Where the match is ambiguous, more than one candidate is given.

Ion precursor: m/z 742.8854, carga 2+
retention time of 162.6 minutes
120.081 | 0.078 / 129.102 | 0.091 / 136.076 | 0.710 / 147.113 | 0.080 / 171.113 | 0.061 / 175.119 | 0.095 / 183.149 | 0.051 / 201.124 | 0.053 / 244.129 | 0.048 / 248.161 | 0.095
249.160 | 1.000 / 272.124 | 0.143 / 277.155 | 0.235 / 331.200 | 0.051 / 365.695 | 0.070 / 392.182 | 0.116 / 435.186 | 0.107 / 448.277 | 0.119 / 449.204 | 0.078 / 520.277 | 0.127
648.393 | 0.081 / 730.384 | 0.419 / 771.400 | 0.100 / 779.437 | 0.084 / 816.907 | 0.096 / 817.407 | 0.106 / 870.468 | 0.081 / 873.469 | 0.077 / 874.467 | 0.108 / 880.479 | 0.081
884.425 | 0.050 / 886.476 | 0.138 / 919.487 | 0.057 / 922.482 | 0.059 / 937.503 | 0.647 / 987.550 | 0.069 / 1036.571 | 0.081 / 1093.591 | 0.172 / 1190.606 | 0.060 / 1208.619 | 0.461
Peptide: YIDGVGTMSLSITK, probability 99%
Modifications: none | Formula: C65H109N15O22S | Calculated mass: 1483.7592 Da | Explained intensity: 69% | Cleavages seen: 10 of 13 | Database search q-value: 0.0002 | Order taken from the database: Y1-I2, S9-L10, S11-I12
Explained peaks:
- 129.10: y1-H2O
- 136.08: immonium Y
- 147.11: y1
- 201.12: internal-SL
- 248.16: y2
- 249.16: a2
- 272.12: internal-DGV
- 277.16: b2
- 392.18: b3
- 448.28: y4
- 449.20: b4
- 648.39: y6
- 779.44: y7
- 880.48: y8
- 919.49: y9-H2O
- 937.50: y9
- 1036.57: y10
- 1093.59: y11
- 1190.61: y12-H2O
- 1208.62: y12

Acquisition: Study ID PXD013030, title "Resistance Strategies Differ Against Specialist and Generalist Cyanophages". The sample: organism: Synechococcus; treatment: cyanophage infection. The proteins had been digested by trypsin. The mass spectrometer used was Q Exactive, with HCD as the fragmentation method.